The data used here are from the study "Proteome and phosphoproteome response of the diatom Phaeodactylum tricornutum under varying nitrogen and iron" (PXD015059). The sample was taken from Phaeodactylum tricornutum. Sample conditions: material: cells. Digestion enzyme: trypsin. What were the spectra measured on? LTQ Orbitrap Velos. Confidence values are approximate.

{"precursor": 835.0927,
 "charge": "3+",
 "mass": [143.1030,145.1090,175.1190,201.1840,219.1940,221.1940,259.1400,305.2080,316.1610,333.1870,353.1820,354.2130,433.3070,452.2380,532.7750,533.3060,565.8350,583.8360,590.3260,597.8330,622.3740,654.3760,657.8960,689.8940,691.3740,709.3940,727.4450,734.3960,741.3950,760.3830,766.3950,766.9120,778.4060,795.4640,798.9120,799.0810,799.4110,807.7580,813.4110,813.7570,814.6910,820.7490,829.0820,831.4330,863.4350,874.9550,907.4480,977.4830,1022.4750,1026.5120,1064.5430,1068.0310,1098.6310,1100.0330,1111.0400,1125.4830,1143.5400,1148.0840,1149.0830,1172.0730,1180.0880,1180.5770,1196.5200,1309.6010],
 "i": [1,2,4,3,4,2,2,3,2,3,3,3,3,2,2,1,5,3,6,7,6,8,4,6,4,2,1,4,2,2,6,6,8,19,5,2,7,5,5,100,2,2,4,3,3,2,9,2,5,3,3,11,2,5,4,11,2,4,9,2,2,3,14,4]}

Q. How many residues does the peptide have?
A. 21 residues long.

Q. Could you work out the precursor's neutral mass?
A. First m/z − 1.00728, then × 3: 2502.256 Da.

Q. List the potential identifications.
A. {"[iTRAQ8plex]-M[Oxidation]VRPGYGLLACDESTGTVGTR": "very likely, 95%"}

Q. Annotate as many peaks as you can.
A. p-64(3+) (813.7570) | y12 (1196.5200) | y11 (1125.4830) | y9 (907.4480) | y8 (778.4060) | b9(2+) (654.3760) | b8(2+) (597.8330) | b12(2+) isotope (799.4110) | b10(2+) (689.8940) | y6 (590.3260) | y10 (1022.4750) | b12(2+) (798.9120) | y13 (1309.6010) | p-18(3+) (829.0820) | y7 (691.3740) | y1 (175.1190) | b13(2+) (863.4350) | y20(2+) (1026.5120) | b3(2+) (354.2130) | b7-17 (1064.5430) | y3 (333.1870) | y3-17 (316.1610) | b11(2+) (741.3950) | b7-17(2+) (532.7750) | y2-17 (259.1400) | y5 (533.3060)

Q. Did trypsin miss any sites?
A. Missed sites: 0.

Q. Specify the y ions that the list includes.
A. y1, y3, y5, y6, y7, y8, y9, y10, y11, y12, y13 and y20.